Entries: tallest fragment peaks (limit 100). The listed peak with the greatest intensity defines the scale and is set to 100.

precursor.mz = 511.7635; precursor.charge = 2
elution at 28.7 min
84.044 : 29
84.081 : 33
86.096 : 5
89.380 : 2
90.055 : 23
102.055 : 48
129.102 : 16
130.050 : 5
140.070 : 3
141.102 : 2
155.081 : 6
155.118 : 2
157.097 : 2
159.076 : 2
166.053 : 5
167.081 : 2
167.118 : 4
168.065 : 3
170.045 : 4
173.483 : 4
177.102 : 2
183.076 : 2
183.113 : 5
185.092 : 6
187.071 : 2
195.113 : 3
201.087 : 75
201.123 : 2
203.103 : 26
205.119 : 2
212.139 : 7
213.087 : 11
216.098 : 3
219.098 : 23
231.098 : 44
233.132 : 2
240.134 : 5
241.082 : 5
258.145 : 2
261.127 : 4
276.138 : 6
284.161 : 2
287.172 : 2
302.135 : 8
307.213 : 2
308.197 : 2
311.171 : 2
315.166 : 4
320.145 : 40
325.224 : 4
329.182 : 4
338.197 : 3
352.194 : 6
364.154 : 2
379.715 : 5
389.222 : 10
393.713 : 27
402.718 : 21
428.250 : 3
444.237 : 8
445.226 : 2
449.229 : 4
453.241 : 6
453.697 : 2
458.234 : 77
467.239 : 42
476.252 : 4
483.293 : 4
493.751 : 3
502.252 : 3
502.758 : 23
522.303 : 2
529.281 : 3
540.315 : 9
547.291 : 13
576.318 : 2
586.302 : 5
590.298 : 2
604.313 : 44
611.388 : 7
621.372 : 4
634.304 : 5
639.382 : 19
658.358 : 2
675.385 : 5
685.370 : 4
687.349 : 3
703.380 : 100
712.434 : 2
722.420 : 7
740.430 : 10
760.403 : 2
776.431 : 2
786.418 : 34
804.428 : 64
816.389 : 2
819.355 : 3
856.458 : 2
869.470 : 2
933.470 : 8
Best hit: KM[+15.9949]LSAGVTEA (prob. 0.99)
PTMs: oxidation on M2; Molecular formula: C42H75N11O16S; Cleavages seen: 8 of 9; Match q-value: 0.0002; Protein: Rap1 GTPase-GDP dissociation stimulator 1 (RAP1GDS1, P52306); Location: 397-406; Organism: Homo sapiens; Observed mass: 1021.512 Da; Order not fixed by the main ion series: K1-M2
Annotated peaks: {"imm E-H2O": 84.044, "imm K-NH3": 84.081, "imm L/I": 86.096, "y(1)": 90.055, "imm E": 102.055, "internal GV-CO": 129.102, "internal GV": 157.097, "internal SA": 159.076, "internal LS-H2O": 183.113, "y(2)-H2O": 201.087, "internal LS": 201.123, "internal TE-CO": 203.103, "b(2)-CH4SO": 212.139, "internal TE-H2O": 213.087, "internal SAG": 216.098, "y(2)": 219.098, "internal TE": 231.098, "internal M[+15.9949]L-CO": 233.132, "internal GVT-H2O": 240.134, "internal GVT": 258.145, "internal M[+15.9949]L": 261.127, "b(2)": 276.138, "y(3)-H2O": 302.135, "internal SAGV": 315.166, "y(3)": 320.145, "b(3)-CH4SO": 325.224, "internal LSAG": 329.182, "b(7)++": 352.194, "b(3)": 389.222, "b(8)-H2O++": 393.713, "b(8)++": 402.718, "b(9)++": 467.239, "b(4)": 476.252, "b(5)-CH4SO": 483.293, "prec-H2O++": 502.758, "b(5)-H2O": 529.281, "b(6)-CH4SO": 540.315, "b(5)": 547.291, "a(6)": 576.318, "b(6)-H2O": 586.302, "b(6)": 604.313, "y(7)": 634.304, "b(7)-CH4SO": 639.382, "a(7)": 675.385, "b(7)-H2O": 685.370, "b(7)": 703.380, "b(8)-CH4SO": 740.430, "a(8)": 776.431, "b(8)-H2O": 786.418, "b(8)": 804.428, "b(9)-CH4SO": 869.470, "b(9)": 933.470}

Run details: The origin of the sample is Homo sapiens. Sample conditions: run type: fraction series; strain: SK-N-MC expressing HLA-A*02:01; material: cells; health: Ewing sarcoma; treatment: interferon gamma; dose: 100 IU/mL; time: 24 h; extract: HLA class I peptides (bb7.2 immunoprecipitation); fraction: 3. Measurement was carried out with no protease digestion. Which instrument and fragmentation? Orbitrap Fusion and HCD.